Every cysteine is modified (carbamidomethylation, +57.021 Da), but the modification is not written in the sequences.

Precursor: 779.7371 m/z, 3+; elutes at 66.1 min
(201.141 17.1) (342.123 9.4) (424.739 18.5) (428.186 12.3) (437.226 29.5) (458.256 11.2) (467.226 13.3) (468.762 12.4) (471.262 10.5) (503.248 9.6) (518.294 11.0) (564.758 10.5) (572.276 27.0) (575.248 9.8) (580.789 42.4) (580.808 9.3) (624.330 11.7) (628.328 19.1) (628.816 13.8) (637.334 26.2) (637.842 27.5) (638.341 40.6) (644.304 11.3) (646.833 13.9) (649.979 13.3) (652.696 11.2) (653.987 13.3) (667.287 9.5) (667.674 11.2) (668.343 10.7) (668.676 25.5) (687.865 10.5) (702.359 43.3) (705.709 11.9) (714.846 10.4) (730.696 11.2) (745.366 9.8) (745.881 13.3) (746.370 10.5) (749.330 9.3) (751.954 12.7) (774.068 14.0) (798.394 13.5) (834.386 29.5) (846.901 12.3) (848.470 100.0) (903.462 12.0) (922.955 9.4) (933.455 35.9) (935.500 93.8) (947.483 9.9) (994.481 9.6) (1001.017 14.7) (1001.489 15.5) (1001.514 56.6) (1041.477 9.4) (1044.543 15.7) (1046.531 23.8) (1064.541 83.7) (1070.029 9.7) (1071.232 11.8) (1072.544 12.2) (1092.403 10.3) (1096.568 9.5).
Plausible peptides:
- LHWPENGVLNLESPITTSTTK: strong, 90%
Modifications: none
Formula: C104H165N27O34
Calculated monoisotopic mass: 2336.2012 Da
Intensity explained: 50%
Bond coverage: 9 of 20
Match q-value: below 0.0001
Organism: Homo sapiens
Peptide ends: one end was not made by the enzyme
Order not shown by the fragments: L1-W3, P4-G7, P14-I15, T16-K21
Assignments: y6 638.341 | y8 848.470 | y8++ 424.739 | y9 935.500 | y10 1064.541 | b3 437.226 | b7 834.386 | b8 933.455 | b8++ 467.226 | b9 1046.531 | b10++ 580.789 | b11++ 637.334 | b13++ 745.366 | y11-NH3++ 580.808 | b10-NH3++ 572.276 | b11-H2O++ 628.328 | b11-NH3++ 628.816 | precursor-NH3+++ 774.068

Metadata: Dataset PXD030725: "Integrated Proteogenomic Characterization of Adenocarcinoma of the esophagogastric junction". The sample was obtained from Homo sapiens. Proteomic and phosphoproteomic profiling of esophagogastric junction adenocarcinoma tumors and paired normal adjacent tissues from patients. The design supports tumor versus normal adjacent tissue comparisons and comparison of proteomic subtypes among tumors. Conditions of this sample: material: esophagogastric junction tissue. The digestion used trypsin. Instrument | autoflex.